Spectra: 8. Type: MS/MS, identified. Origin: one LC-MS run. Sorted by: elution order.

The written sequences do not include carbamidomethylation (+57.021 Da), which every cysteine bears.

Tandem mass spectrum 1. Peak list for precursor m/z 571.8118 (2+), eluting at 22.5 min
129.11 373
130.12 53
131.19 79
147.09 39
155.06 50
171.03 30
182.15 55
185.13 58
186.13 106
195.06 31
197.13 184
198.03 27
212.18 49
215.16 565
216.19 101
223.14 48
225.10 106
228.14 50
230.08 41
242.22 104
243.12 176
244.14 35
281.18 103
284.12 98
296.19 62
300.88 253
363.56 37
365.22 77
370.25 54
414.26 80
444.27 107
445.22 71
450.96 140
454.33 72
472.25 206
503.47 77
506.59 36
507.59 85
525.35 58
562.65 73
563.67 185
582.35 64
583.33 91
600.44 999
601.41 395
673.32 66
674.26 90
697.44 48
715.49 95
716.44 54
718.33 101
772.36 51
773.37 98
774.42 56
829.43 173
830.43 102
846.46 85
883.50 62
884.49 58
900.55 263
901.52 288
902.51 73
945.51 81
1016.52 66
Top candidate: ELANDPSLRK
Confidence in the match: 0.99
Molecular formula: C48H83N15O17
Precursor mass error: -0.1 ppm
Protein: Formyl-CoA:oxalate CoA-transferase (frc, I7G1A9)
Order taken from the database: S7-R9
Marked peaks: y1-18 at 129.11 | y1 at 147.09 | a2 at 215.16 | b2-18 at 225.10 | b2 at 243.12 | b3-18 at 296.19 | y5^2 at 300.88 | y8^2 at 450.96 | y4 at 503.47 | y9^2 at 507.59 | b5-18 at 525.35 | y5-18 at 582.35 | y5-17 at 583.33 | y5 at 600.44 | y5 iso1 at 601.41 | y6-18 at 697.44 | y6 at 715.49 | y6 iso1 at 716.44 | y7 at 829.43 | y7 iso1 at 830.43 | y8-17 at 883.50 | y8 at 900.55

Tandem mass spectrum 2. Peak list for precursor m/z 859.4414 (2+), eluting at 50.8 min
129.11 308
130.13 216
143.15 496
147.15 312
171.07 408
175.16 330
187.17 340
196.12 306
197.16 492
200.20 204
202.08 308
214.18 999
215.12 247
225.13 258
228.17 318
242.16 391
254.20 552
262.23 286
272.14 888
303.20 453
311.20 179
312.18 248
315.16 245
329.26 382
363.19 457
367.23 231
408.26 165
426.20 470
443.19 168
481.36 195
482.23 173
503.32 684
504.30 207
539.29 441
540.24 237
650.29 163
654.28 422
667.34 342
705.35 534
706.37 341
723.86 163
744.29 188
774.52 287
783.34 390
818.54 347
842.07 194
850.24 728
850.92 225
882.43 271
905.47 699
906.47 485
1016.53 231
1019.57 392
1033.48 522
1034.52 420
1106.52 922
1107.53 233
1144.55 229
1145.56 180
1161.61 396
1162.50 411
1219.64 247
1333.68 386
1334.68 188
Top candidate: GITINISHVEYQTDK
Confidence in the match: 0.99
Molecular formula: C75H120N20O26
Precursor mass error: -0.0 ppm
Protein: Elongation factor Tu (tuf, A0QS98)
Order taken from the database: G1-I2, Y11-Q12
Marked peaks: y1-18 at 129.11 | a2 at 143.15 | y1 at 147.15 | b2 at 171.07 | b3-18 at 254.20 | y2 at 262.23 | b3 at 272.14 | y3 at 363.19 | b4-18 at 367.23 | b5-18 at 481.36 | y5 at 654.28 | y11^2 at 667.34 | y12^2 at 723.86 | y13^2 at 774.52 | y6 at 783.34 | precursor-18^2 at 850.24 | y7 at 882.43 | y8 at 1019.57 | y9 at 1106.52 | y9 iso1 at 1107.53 | y10 at 1219.64 | y11 at 1333.68 | y11 iso1 at 1334.68

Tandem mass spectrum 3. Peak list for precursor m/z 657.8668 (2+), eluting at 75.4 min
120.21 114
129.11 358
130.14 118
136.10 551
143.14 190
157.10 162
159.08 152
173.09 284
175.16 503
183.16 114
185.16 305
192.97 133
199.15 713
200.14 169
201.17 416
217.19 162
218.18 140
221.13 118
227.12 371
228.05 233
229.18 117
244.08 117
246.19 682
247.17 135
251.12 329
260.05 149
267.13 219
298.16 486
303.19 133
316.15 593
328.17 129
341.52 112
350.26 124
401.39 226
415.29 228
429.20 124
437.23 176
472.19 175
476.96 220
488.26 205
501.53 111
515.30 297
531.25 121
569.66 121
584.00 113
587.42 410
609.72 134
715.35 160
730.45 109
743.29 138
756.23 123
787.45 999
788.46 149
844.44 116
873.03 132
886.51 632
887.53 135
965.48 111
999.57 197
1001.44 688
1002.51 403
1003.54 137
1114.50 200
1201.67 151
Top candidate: LSDLVEAGLLER
Confidence in the match: 0.99
Molecular formula: C57H99N15O20
Precursor mass error: -0.0 ppm
Order taken from the database: E6-A7, G8-E11
Marked peaks: y1-18 at 157.10 | a2 at 173.09 | y1 at 175.16 | b2-18 at 183.16 | b2 at 201.17 | b3-18 at 298.16 | b3 at 316.15 | b4 at 429.20 | y5 at 587.42 | y7 at 787.45 | y7 iso1 at 788.46 | y8 at 886.51 | y8 iso1 at 887.53 | y9 at 999.57 | y10 at 1114.50 | y11 at 1201.67

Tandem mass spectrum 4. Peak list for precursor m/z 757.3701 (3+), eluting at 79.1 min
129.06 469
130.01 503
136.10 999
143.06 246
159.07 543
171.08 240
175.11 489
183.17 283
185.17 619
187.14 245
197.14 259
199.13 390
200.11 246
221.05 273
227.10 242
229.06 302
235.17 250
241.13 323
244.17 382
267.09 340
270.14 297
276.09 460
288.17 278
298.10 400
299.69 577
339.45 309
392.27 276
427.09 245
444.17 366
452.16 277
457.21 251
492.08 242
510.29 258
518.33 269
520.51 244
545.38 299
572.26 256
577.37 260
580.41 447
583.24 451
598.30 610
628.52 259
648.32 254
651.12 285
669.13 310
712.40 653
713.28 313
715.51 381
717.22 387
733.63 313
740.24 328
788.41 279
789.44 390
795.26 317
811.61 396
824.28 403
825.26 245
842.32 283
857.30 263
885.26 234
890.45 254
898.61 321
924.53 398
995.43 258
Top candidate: KGGPGWVEWGGCGMVNPNVLR
Confidence in the match: 0.99
Molecular formula: C100H152N30O27S2
Precursor mass error: +0.0 ppm
Protein: Phenylalanine--tRNA ligase alpha subunit (pheS, I7FN65)
Order taken from the database: K1-G5, E8-G11, C12-M14, N18-V19
Marked peaks: W immonium at 159.07 | y1 at 175.11 | b5^2 at 199.13 | y2-18 at 270.14 | y2 at 288.17 | y10^2 at 580.41 | b6 at 583.24 | y5 at 598.30 | y6 at 712.40 | y6 iso1 at 713.28 | y14^2 at 795.26 | y7 at 811.61 | b17^2 at 885.26 | y8-18 at 924.53

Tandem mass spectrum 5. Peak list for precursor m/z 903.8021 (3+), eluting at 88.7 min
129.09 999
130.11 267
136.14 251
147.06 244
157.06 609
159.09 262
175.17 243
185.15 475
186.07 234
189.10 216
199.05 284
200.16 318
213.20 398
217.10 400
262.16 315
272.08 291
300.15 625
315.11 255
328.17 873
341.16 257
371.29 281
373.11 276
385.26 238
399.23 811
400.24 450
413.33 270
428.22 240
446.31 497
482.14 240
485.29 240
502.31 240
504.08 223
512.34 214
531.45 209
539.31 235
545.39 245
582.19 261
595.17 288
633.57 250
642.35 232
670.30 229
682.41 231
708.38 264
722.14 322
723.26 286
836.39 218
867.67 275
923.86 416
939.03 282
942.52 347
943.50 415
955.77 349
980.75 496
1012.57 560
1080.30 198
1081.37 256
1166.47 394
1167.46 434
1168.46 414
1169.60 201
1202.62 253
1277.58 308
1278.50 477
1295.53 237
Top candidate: GVDTSNLLISADAHLLM[Oxidation]PYHVAIDK
Confidence in the match: 0.99
Molecular formula: C120H193N31O38S
Precursor mass error: +0.0 ppm
Protein: Adenylosuccinate synthetase (purA, A0QQH7)
Order taken from the database: G1-V2, S5-L8, I9-A13, H14-L15, L16-M17, P18-Y19, A22-I23
Marked peaks: a2 or y1-18 at 129.09 | Y immonium at 136.14 | y1 at 147.06 | b2 at 157.06 | y2 at 262.16 | b3 at 272.08 | b4 at 373.11 | y4-18 at 428.22 | y4 at 446.31 | y12^3 at 485.29 | y5 at 545.39 | b7-17 at 670.30 | y6 at 682.41 | y8 at 942.52 | y17^2 at 955.77 | y10 at 1202.62 | y23^2 at 1277.58

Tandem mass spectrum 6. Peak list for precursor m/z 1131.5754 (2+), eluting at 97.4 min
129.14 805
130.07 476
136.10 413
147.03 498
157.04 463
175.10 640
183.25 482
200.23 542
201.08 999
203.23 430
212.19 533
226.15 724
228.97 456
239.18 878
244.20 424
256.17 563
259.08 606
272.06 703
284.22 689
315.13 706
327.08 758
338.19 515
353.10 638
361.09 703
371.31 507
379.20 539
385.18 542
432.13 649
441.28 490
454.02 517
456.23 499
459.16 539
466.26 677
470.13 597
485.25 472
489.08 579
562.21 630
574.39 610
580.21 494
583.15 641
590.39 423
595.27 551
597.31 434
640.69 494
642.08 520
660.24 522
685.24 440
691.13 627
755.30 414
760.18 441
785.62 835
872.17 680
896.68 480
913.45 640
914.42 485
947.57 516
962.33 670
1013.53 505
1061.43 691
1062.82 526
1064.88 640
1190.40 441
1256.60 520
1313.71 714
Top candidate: CAEAGITFVGPSAEVLQLTGNK
Confidence in the match: 0.90
Molecular formula: C98H160N26O33S
Precursor mass error: +0.0 ppm
Protein: Pyruvate carboxylase (pca, I7G857)
Order taken from the database: C1-E3, I6-V9, P11-S12, A13-L16, Q17-N21
Marked peaks: y1-18 at 129.14 | y1 at 147.03 | b3 at 361.09 | b4 at 432.13 | b5 at 489.08 | y6 at 660.24 | b7-18 at 685.24 | b12 at 1190.40 | y12 at 1256.60 | y13 at 1313.71

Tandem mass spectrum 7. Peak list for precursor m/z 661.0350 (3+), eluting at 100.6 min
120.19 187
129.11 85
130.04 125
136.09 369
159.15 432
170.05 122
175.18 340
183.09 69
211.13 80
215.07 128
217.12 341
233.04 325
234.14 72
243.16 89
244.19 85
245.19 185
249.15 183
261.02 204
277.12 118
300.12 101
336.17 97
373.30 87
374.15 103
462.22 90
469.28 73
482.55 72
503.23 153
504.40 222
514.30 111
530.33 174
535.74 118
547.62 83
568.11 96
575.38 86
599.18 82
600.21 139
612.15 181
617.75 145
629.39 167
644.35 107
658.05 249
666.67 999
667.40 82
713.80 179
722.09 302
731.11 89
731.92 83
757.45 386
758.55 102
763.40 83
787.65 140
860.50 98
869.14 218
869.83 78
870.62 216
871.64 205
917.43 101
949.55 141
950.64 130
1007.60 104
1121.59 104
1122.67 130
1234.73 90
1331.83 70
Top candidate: FPYLEPLNHLQVELLR
Confidence in the match: 0.99
Molecular formula: C94H145N23O24
Precursor mass error: -0.1 ppm
Protein: Phosphoenolpyruvate carboxylase (ppc, A0QWX4)
Order taken from the database: E13-L15
Marked peaks: F immonium at 120.19 | Y immonium at 136.09 | y1 at 175.18 | a2 at 217.12 | b2 at 245.19 | b4-18 at 503.23 | y8^2 at 504.40 | y4 at 530.33 | y10^2 at 617.75 | y5 at 629.39 | y11^2 at 666.67 | y12-18^2 at 722.09 | y12^2 at 731.11 | y6 at 757.45 | y6 iso1 at 758.55 | y13^2 at 787.65 | b7 at 860.50 | y14^2 at 869.14 | y7 at 870.62 | y15^2 at 917.43 | y8 at 1007.60 | y9 at 1121.59 | y10 at 1234.73 | y11 at 1331.83

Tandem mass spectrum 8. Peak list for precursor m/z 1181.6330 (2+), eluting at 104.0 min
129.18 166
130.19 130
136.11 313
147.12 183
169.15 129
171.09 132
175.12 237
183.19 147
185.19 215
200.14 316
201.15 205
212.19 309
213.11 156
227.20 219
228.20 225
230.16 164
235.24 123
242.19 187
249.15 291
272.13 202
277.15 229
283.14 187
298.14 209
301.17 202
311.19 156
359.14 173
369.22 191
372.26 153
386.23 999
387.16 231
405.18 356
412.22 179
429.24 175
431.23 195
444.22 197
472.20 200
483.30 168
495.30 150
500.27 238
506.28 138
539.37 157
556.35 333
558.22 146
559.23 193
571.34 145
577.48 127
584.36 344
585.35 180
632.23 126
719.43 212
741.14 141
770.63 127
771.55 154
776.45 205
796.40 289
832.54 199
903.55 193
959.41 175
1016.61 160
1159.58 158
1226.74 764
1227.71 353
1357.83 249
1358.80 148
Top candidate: YIQTAQAAGTMPILALYGIPNR
Confidence in the match: 0.99
Molecular formula: C107H172N28O30S
Precursor mass error: -0.0 ppm
Order taken from the database: Y1-I2, A5-A7, A8-T10, P12-I13, G18-I19, P20-N21
Marked peaks: y1 at 175.12 | a2 at 249.15 | y2-17 at 272.13 | b2 at 277.15 | y3-17 at 369.22 | y3 at 386.23 | b3 at 405.18 | b4 at 506.28 | y5 at 556.35 | b5-18 at 559.23 | y6 at 719.43 | b7 at 776.45 | y7 at 832.54 | y8 at 903.55 | y9 at 1016.61 | y11 at 1226.74 | y11 iso1 at 1227.71 | y12 at 1357.83 | y12 iso1 at 1358.80

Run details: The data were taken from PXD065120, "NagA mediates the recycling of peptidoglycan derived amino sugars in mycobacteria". The sample is from Mycolicibacterium smegmatis. Sample conditions: material: whole cells; medium: Middlebrook 7H9; time: mid-exponential phase (OD600 0.8); genotype: nagA deletion mutant. Digestion of the proteins employed trypsin. Source instrument: Orbitrap Fusion. Fragment masses are of low resolution, good to about 0.5 m/z.